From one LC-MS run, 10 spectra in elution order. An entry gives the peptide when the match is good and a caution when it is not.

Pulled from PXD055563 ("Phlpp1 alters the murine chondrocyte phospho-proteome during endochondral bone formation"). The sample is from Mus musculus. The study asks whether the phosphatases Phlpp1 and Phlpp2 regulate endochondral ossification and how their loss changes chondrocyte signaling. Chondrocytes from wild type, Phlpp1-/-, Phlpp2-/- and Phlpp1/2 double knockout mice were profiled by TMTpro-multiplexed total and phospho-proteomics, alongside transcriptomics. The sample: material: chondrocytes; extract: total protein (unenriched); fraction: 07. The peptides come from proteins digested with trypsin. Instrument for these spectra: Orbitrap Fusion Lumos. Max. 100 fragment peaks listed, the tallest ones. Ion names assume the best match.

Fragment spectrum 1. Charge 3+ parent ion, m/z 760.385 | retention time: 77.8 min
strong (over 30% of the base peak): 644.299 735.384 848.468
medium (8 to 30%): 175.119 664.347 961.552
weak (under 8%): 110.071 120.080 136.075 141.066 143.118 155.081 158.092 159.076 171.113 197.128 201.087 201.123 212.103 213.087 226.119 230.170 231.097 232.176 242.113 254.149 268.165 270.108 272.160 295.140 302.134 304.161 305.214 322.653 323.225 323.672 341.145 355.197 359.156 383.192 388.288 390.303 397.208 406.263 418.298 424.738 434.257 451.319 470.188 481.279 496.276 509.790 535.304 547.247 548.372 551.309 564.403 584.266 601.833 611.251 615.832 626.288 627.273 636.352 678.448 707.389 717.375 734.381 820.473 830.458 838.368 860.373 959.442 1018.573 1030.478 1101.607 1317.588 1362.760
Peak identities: 644.299 (y6) | 735.384 (b4) | 848.468 (b5) | 664.347 (b3) | 961.552 (b6) | 175.119 (y1) | 304.161 (y2) | 434.257 (b1) | 627.273 (y6-NH3) | 341.145 (internal PGGE) | 707.389 (a4) | 254.149 (internal LGT-H2O) | 305.214 (tag ion) | 820.473 (a5) | 860.373 (y8) | 959.442 (y9) | 1030.478 (y10) | 270.108 (internal DPG) | 535.304 (b2) | 231.097 (internal TE) | 626.288 (y6-H2O) | 470.188 (internal PGGEE) | 636.352 (a3) | 1018.573 (b7) | 201.123 (internal VT) | 201.087 (internal EA) | 141.066 (internal GT-H2O) | 272.160 (internal LGT) | 547.247 (y5) | 302.134 (internal TEA) | 212.103 (internal PGG) | 155.081 (internal PG) | 1101.607 (b8-H2O) | 830.458 (b5-H2O) | 1317.588 (y13) | 159.076 (internal GT) | 717.375 (b4-H2O) | 158.092 (y1-NH3) | 322.653 (y6++) | 171.113 (internal LG) | 213.087 (internal DP) | 359.156 (internal GTEA) | 143.118 (internal LG-CO) | 406.263 (a1)
Potential peptides:
1. (tmtpro)-ETEAILGTEAVTDPGGEER at M+1	99%

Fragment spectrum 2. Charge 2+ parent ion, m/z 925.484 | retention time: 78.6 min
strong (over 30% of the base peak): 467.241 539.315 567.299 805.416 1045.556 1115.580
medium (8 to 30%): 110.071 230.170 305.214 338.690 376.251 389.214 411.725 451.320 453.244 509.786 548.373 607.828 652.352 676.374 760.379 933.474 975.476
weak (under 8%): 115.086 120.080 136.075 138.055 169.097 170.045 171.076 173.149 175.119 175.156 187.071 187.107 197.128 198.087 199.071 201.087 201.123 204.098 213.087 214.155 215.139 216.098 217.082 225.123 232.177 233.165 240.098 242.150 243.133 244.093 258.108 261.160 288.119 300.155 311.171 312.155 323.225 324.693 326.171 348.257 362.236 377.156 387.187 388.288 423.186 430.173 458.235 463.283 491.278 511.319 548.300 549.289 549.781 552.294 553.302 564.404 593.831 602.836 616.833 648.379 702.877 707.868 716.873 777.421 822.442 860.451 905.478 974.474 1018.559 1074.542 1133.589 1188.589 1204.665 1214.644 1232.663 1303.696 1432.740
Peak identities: 1115.580 (b7-H2O) | 805.416 (b4) | 567.299 (b7++) | 1045.556 (y10) | 539.315 (b2) | 676.374 (b3) | 607.828 (b8-H2O++) | 933.474 (b5) | 376.251 (b1) | 652.352 (b9++) | 305.214 (tag ion) | 110.071 (imm(H)) | 648.379 (a3) | 616.833 (b8++) | 777.421 (a4) | 201.087 (internal AE) | 716.873 (b10++) | 215.139 (internal IT) | 288.119 (y3-NH3) | 1133.589 (b7) | 511.319 (a2) | 216.098 (internal TN) | 204.098 (y2) | 240.098 (internal EQ-H2O) | 258.108 (internal EQ) | 348.257 (a1) | 187.107 (internal SV) | 1214.644 (b8-H2O) | 197.128 (internal IT-H2O) | 187.071 (y2-NH3) | 1232.663 (b8) | 242.150 (internal QL) | 243.133 (internal EI) | 225.123 (internal EI-H2O) | 300.155 (internal VAE) | 136.075 (imm(Y)) | 1303.696 (b9) | 1204.665 (a8) | 214.155 (internal QL-CO) | 387.187 (internal SVAE) | 905.478 (a5) | 1432.740 (b10) | 198.087 (internal TN-H2O) | 707.868 (b10-H2O++) | 169.097 (internal SV-H2O) | 201.123 (internal LS) | 430.173 (internal YHE)
Potential peptides:
1. (tmtpro)-AYHEQLSVAEITNA	99%

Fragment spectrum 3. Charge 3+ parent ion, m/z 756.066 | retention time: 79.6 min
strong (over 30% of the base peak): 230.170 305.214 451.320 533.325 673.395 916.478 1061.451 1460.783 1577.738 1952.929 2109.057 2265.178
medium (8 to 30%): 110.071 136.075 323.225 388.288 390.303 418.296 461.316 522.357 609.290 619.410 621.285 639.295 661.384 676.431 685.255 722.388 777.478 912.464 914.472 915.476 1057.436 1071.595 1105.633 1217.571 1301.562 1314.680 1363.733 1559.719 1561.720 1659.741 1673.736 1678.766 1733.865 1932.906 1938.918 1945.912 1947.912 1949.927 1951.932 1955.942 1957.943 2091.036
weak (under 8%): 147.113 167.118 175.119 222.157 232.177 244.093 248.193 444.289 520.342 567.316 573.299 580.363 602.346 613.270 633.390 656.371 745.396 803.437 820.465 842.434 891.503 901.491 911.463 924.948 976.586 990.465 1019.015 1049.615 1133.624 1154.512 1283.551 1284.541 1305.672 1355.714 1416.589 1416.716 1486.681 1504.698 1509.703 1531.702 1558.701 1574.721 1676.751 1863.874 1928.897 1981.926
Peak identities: 451.320 (y1) | 305.214 (tag ion) | 533.325 (b2) | 418.296 (b1) | 1733.865 (y13) | 390.303 (a1) | 1217.571 (b8) | 661.384 (b3) | 136.075 (imm(Y)) | 1314.680 (y10) | 1049.615 (y7) | 580.363 (y2) | 633.390 (a3) | 924.948 (y14++)
Potential peptides:
1. (tmtpro)-IDQYQGADAVGLEEK(tmtpro) plus a sodium ion in place of a proton (+21.982 Da), site not determined	40%

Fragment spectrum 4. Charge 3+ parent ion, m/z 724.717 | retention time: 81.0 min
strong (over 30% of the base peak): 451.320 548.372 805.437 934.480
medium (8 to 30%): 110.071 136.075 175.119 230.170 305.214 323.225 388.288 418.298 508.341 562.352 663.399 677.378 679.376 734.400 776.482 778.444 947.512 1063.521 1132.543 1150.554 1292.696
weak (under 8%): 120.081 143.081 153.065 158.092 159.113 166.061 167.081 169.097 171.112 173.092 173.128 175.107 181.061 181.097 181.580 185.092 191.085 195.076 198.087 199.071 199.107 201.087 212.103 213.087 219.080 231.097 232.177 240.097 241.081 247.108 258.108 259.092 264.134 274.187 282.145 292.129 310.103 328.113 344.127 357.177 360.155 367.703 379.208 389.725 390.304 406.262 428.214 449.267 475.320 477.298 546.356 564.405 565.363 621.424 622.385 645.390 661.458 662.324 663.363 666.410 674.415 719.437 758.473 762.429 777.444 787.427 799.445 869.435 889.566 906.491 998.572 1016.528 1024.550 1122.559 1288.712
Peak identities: 548.372 (y2) | 805.437 (b6) | 451.320 (y1) | 934.480 (b7) | 734.400 (b5) | 305.214 (tag ion) | 418.298 (b1) | 1063.521 (b8) | 1132.543 (b9-H2O) | 677.378 (b4) | 1150.554 (b9) | 562.352 (b3) | 475.320 (b2) | 213.087 (internal ET-H2O) | 259.092 (internal EE) | 777.444 (a6) | 191.085 (internal SM-CO) | 390.304 (a1) | 258.108 (internal GAE) | 241.081 (internal EE-H2O) | 787.427 (b6-H2O) | 661.458 (y3) | 240.097 (internal GAE-H2O) | 231.097 (internal ET) | 201.087 (internal AE) | 219.080 (internal SM) | 173.092 (internal AE-CO) | 1122.559 (a9)
Potential peptides:
1. (tmtpro)-LGSDGAEESMETLPK(tmtpro)	99%

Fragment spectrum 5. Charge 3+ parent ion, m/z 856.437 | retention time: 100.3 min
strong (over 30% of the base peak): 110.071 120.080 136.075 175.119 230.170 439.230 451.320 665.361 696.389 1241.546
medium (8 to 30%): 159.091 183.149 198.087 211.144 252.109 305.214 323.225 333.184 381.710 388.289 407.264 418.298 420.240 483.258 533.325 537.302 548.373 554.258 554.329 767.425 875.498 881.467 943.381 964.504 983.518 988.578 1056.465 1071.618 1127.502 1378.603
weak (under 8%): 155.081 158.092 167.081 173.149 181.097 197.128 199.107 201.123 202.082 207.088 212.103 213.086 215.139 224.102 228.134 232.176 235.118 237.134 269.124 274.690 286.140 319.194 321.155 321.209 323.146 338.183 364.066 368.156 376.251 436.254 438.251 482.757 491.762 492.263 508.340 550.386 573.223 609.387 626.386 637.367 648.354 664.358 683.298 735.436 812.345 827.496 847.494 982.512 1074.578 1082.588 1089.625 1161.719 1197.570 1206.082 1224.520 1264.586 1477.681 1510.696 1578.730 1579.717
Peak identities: 665.361 (b3) | 110.071 (imm(H)) | 1241.546 (y10) | 136.075 (imm(Y)) | 439.230 (y3) | 175.119 (y1) | 305.214 (tag ion) | 1127.502 (y9) | 875.498 (b5) | 537.302 (b2) | 1378.603 (y11) | 183.149 (internal PL-CO) | 988.578 (b6) | 211.144 (internal PL) | 252.109 (internal HN) | 1056.465 (y8) | 1071.618 (b7-H2O) | 554.258 (y4) | 943.381 (y7) | 158.092 (y1-NH3) | 683.298 (y5) | 637.367 (a3) | 323.146 (internal HNA) | 338.183 (y2) | 201.123 (internal TV) | 1089.625 (b7) | 812.345 (y6) | 1578.730 (y13) | 197.128 (internal LT-H2O) | 215.139 (internal LT) | 321.155 (y2-NH3) | 1477.681 (y12) | 1224.520 (y10-NH3) | 237.134 (internal VH)
Potential peptides:
1. (tmtpro)-TMQPLLTVHNALMEEDTYR at M+1	99%

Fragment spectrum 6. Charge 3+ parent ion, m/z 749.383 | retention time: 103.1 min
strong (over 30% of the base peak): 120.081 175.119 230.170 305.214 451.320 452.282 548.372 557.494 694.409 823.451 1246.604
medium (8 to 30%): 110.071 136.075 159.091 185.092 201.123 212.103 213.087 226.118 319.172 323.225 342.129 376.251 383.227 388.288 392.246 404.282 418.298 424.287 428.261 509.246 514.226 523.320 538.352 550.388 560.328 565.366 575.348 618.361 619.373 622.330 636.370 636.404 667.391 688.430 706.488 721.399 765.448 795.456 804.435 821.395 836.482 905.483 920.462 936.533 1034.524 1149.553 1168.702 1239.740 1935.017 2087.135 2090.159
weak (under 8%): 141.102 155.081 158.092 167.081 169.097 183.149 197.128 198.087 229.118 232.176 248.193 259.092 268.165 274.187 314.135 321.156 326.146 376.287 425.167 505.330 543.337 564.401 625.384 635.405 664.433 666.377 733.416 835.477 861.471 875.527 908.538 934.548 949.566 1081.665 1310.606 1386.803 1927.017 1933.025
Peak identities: 823.451 (b4) | 694.409 (b3) | 305.214 (tag ion) | 1246.604 (y11-CH4SO) | 452.282 (b1) | 175.119 (y1) | 120.081 (imm(F)) | 622.330 (y5) | 565.366 (b2) | 509.246 (y4) | 136.075 (imm(Y)) | 721.399 (y6) | 936.533 (b5) | 905.483 (y8-CH4SO) | 795.456 (a4) | 1149.553 (y10-CH4SO) | 342.129 (internal PDE) | 1034.524 (y9-CH4SO) | 804.435 (y7-CH4SO) | 424.287 (a1) | 158.092 (y1-NH3) | 321.156 (y2-NH3) | 1310.606 (y11) | 908.538 (a5)
Potential peptides:
1. (tmtpro)-FIEEIPDETM(ox)VIGNYR	90%
2. (tmtpro)-FIEEIP(ox)DETMVIGNYR	5%

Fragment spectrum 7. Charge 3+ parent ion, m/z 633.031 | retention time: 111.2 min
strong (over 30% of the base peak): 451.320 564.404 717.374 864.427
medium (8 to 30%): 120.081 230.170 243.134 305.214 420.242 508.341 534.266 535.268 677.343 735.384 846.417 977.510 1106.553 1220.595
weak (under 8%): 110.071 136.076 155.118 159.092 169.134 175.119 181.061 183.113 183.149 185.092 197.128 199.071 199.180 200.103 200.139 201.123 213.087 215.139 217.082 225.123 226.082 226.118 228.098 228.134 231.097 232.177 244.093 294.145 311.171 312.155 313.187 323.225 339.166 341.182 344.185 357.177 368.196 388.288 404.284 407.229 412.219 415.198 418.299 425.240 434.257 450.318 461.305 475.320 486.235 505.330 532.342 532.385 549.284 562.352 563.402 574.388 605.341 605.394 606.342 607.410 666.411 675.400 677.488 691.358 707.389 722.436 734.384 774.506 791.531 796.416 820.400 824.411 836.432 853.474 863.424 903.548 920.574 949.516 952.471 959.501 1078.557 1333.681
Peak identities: 864.427 (b5) | 451.320 (y1) | 564.404 (y2) | 717.374 (b4-H2O) | 535.268 (b2) | 846.417 (b5-H2O) | 735.384 (b4) | 977.510 (b6) | 420.242 (b1) | 305.214 (tag ion) | 1106.553 (b7) | 243.134 (internal EL) | 1220.595 (b8) | 791.531 (y4) | 677.488 (y3) | 836.432 (a5) | 357.177 (internal LEN) | 1333.681 (b9) | 226.082 (internal EN-H2O) | 213.087 (internal TE-H2O) | 244.093 (internal EN) | 200.139 (internal NL-CO) | 231.097 (internal TE) | 215.139 (internal EL-CO) | 949.516 (a6) | 228.134 (internal NL) | 606.342 (a3) | 183.113 (internal VT-H2O) | 225.123 (internal EL-H2O) | 920.574 (y5) | 903.548 (y5-NH3) | 707.389 (a4) | 201.123 (internal VT) | 774.506 (y4-NH3) | 339.166 (internal LEN-H2O) | 959.501 (b6-H2O) | 1078.557 (a7)
Potential peptides:
1. (tmtpro)-N(deam)DVTELENLIK(tmtpro)	99%

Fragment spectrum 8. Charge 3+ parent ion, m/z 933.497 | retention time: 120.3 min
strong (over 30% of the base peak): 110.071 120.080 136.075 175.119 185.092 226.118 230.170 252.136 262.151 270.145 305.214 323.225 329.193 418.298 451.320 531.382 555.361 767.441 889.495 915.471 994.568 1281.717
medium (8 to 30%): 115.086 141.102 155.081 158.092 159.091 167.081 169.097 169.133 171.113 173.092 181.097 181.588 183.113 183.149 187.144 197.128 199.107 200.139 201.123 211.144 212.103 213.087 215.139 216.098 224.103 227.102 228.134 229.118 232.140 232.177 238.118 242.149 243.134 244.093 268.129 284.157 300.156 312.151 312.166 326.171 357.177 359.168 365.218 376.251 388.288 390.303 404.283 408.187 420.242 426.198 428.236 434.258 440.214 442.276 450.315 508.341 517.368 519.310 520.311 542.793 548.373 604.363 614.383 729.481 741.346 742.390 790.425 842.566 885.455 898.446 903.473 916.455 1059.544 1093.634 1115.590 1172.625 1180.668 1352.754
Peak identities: 175.119 (y1) | 418.298 (b1) | 305.214 (tag ion) | 889.495 (b5) | 232.140 (y2) | 158.092 (y1-NH3) | 1059.544 (y11) | 517.368 (b2) | 390.303 (a1) | 1172.625 (y12) | 1115.590 (b7)
Potential peptides:
1. (tmtpro)-LVQEDPETPTIVIGADTVVAVDGR	60%
2. (tmtpro)-VLQQYRALGWMGSTGAALMRER	5%

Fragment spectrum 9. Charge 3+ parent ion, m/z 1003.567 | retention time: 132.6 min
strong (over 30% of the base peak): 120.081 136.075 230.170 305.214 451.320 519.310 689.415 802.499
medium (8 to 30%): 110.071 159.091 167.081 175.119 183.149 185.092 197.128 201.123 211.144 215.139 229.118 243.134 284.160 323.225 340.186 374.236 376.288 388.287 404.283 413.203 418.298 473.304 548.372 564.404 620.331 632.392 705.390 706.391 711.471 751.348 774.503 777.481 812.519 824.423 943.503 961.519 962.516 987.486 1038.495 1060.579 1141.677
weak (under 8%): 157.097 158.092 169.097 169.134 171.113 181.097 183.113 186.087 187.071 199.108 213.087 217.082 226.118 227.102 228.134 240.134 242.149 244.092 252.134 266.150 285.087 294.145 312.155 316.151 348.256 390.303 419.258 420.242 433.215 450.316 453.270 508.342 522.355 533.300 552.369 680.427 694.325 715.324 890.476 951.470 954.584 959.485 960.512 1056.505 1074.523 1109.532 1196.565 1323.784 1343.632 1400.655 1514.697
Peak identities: 802.499 (b5) | 451.320 (y1) | 689.415 (b4) | 519.310 (b2) | 120.081 (imm(F)) | 305.214 (tag ion) | 564.404 (y2) | 340.186 (internal PLE) | 404.283 (b1) | 711.471 (y3) | 632.392 (b3) | 812.519 (y4) | 1141.677 (b8) | 774.503 (a5) | 159.091 (imm(W)) | 413.203 (internal EPSV) | 284.160 (internal PSV) | 376.288 (a1) | 266.150 (internal PSV-H2O) | 1323.784 (y9) | 453.270 (internal IPLE) | 316.151 (internal SVE)
Potential peptides:
1. (tmtpro)-VDLGIPLELWDEPSVEVTFLK(tmtpro) at M+1	99%

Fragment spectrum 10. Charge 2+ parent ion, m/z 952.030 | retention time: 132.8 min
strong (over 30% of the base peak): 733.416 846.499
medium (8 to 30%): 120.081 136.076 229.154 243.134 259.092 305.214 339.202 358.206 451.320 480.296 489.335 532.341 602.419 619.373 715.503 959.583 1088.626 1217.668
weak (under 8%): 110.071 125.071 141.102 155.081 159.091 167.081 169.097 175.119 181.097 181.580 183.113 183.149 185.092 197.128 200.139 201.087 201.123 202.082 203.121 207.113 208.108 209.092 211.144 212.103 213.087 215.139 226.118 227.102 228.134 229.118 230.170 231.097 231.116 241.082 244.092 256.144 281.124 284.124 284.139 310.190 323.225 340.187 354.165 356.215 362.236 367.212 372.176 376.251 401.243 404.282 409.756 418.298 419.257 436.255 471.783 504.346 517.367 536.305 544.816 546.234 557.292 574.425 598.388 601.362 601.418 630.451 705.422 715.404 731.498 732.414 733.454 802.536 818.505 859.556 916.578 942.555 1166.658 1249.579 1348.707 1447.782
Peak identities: 846.499 (b6) | 733.416 (b5) | 229.154 (y2) | 959.583 (b7) | 1217.668 (b9) | 532.341 (b3) | 243.134 (internal LE) | 259.092 (internal EE) | 1088.626 (b8) | 305.214 (tag ion) | 339.202 (y3-H2O) | 619.373 (b4) | 419.257 (b2) | 1348.707 (b10) | 818.505 (a6) | 372.176 (internal LEE) | 241.082 (internal EE-H2O) | 715.404 (b5-H2O) | 362.236 (b1) | 504.346 (a3) | 601.362 (b4-H2O) | 401.243 (b2-H2O) | 228.134 (internal NI) | 215.139 (internal LE-CO) | 201.123 (internal IS) | 203.121 (internal MV-CO) | 356.215 (internal ILE) | 211.144 (y2-H2O) | 183.113 (internal IS-H2O) | 226.118 (internal QP) | 354.165 (internal LEE-H2O) | 340.187 (y3-NH3) | 705.422 (a5) | 1447.782 (b11) | 202.082 (internal SN) | 231.097 (internal EE-CO) | 231.116 (internal MV) | 942.555 (b7-NH3) | 200.139 (internal NI-CO)
Potential peptides:
1. (tmtpro)-GGISNILEEMVVQPL	99%